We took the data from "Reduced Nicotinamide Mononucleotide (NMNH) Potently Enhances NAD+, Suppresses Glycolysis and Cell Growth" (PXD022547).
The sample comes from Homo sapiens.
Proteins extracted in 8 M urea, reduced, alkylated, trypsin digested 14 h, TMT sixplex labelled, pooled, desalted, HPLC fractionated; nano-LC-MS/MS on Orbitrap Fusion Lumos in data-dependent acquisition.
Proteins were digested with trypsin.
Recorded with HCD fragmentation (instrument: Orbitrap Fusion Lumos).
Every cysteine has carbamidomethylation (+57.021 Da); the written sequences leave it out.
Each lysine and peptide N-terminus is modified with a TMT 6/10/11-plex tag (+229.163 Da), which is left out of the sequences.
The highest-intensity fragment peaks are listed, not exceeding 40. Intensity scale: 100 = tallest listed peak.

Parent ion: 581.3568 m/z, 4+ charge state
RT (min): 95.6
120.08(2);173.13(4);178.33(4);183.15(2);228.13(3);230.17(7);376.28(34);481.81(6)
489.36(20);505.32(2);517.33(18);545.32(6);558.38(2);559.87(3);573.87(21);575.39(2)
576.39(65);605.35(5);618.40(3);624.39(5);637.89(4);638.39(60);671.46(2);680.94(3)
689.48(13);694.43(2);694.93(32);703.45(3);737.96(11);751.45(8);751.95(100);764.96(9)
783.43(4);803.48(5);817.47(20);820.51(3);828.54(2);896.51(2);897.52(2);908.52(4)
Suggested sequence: FLDKALELNMLSLK
Estimated confidence: almost certain
Chemical formula: C99[13C]12H187N20[15N]3O27S
Cleavages seen: 11 of 13
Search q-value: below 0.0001
From protein: Phosphoserine aminotransferase (PSAT1, Q9Y617)
Residues: 320-333
Measured neutral mass: 2321.398 Da
Order taken from the database: F1-D3
Annotated peaks: {"b(9)^2": 751.95, "y(3)": 576.39, "b(7)^2": 638.39, "y(1)": 376.28, "b(8)^2": 694.93, "b(6)^2": 573.87, "b(10)^2": 817.47, "y(2)": 489.36, "b(5)^2": 517.33, "y(4)": 689.48, "cleaved tag": 230.17, "b(4)^2": 481.81, "b(3)": 605.35, "b(12)-H2O^2": 908.52, "y(5)": 820.51, "internal LN": 228.13, "y(3)-H2O": 558.38, "imm(F)": 120.08, "y(4)-H2O": 671.46}